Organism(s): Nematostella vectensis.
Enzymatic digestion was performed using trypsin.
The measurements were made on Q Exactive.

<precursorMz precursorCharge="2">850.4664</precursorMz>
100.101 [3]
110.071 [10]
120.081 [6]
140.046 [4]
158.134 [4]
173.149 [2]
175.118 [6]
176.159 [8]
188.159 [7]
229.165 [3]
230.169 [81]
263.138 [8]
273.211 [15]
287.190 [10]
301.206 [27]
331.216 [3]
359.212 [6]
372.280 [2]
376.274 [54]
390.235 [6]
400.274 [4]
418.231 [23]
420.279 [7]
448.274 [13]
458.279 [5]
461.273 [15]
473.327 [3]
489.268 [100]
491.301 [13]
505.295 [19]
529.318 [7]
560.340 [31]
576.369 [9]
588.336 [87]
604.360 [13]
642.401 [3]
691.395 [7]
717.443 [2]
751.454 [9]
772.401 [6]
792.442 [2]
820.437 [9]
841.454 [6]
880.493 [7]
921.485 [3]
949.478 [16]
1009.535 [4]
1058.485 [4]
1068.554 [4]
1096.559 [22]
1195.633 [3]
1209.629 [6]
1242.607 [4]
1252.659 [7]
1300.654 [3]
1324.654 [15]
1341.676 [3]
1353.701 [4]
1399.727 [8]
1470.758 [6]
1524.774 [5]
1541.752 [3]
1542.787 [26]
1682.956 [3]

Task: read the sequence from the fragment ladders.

For the precursor at m/z 850.4664 in charge state 2+, the neutral mass is 1698.918 Da.

y ladder from the C-terminus, baseline water + proton = 19.018:
y1 376.274: +357.256 = K(+229.16)
y2 491.301: +115.027 = D
y4 751.454: +260.153 = tentatively F + L/I, order unknown
y5 880.493: +129.039 = E
y6 1009.535: +129.042 = E
y(n) 1195.633: +186.098 = tentatively W, or S + V, order unknown
y(n) 1252.659: +57.026 = G
y(n) 1399.727: +147.068 = F
Subtracting the last y ion from MH+: 300.20 = A with the terminal +229.16

b-ion ladder, read starting at the N-terminus, from a single proton (1.007):
b1 301.206: +300.199 = A with the terminal +229.16
b2 448.274: +147.068 = F
b3 505.295: +57.021 = G
b4 604.360: +99.065 = V
b5 691.395: +87.035 = S
b6 820.437: +129.042 = E
b7 949.478: +129.041 = E
b9 1209.629: +260.151 = tentatively F + L/I, order unknown
b10 1324.654: +115.025 = D
What is left from the last b ion to MH+ less water: 357.26 = K(+229.16)

That gives [+229.1629]-AFGVSEE<260.151>DK[+229.1629]; these steps do not settle the rest.

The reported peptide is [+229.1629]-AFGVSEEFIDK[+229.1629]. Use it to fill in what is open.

FI weighs 260.152, for the gap of 260.151.
Its calculated mass is 1698.923 Da, and the precursor gives 1698.918.

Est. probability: 99%
Fragment matches: imm F 120.081, tag ion 230.169, a1 273.211, b1 301.206, y1 376.274, a2 420.279, b2 448.274, y2 491.301, b3 505.295, a4 576.369, b4 604.360, b5 691.395, y4 751.454, a6 792.442, b6 820.437, prec-H2O++ 841.454, y5 880.493, a7 921.485, b7 949.478, y6 1009.535, y8 1195.633, b9 1209.629, y9 1252.659, b10 1324.654, y10 1399.727